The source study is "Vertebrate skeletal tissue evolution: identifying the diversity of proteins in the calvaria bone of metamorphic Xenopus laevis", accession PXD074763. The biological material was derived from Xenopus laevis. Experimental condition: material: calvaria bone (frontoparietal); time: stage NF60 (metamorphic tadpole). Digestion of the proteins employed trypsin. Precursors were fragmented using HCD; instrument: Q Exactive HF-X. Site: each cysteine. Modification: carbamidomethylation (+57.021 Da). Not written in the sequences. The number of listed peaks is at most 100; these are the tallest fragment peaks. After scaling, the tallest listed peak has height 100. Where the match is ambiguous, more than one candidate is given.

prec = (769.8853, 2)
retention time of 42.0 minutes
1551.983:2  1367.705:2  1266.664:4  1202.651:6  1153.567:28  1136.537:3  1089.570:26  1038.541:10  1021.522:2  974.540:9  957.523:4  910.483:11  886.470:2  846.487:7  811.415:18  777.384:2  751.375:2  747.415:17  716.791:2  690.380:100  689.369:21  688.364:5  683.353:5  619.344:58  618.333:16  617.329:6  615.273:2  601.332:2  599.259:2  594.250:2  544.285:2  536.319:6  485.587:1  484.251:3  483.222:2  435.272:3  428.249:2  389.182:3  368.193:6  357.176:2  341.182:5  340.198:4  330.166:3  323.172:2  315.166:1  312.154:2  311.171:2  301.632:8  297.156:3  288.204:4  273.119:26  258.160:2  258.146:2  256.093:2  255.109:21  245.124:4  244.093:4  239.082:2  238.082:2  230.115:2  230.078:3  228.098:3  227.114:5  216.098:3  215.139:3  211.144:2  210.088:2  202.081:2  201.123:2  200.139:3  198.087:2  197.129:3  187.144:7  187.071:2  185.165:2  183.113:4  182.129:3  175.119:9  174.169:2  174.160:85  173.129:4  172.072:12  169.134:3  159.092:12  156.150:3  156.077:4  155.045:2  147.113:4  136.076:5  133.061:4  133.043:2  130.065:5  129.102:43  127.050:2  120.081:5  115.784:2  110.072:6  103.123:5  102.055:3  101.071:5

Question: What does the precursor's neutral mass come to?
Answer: 1537.756 Da, from (m/z − 1.00728) × 2.

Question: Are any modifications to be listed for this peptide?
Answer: Yes. Reportable: oxidation on M9.

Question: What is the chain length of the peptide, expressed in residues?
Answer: It has 13 residues.

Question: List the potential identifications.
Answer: {"GNTIDQVQM(+15.99)TFLR": "99%"}

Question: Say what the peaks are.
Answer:
* 101.071 = imm(Q)
* 120.081 = imm(F)
* 155.045 = b2-NH3
* 172.072 = b2
* 175.119 = y1
* 245.124 = a3
* 255.109 = b3-H2O
* 256.093 = b3-NH3
* 273.119 = b3
* 288.204 = y2
* 312.154 = internal TID-H2O
* 330.166 = internal TID
* 357.176 = internal IDQ
* 368.193 = b4-H2O
* 435.272 = y3
* 483.222 = b5-H2O
* 536.319 = y4
* 683.353 = y5
* 747.415 = y6-CH4SO
* 811.415 = y6
* 846.487 = y7-CH4SO
* 910.483 = y7
* 974.540 = y8-CH4SO
* 1021.522 = y8-NH3
* 1038.541 = y8
* 1089.570 = y9-CH4SO
* 1136.537 = y9-NH3
* 1153.567 = y9
* 1202.651 = y10-CH4SO
* 1367.705 = y11

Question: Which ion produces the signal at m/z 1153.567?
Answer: For m/z 1153.567, the assignment is y9: the last 9 residues (DQVQMTFLR), charge 1+.

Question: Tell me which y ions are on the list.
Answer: y1, y2, y3, y4, y5, y6, y7, y8, y9 and y11.

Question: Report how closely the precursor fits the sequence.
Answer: Calc. m/z 769.8852, error +0.1 ppm.

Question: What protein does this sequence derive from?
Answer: Collagen alpha-1(XI) chain isoform X1 (col11a1.S, A0A8J1KJI0), residues 1747 to 1759 (other genes whose proteins hold it: 1).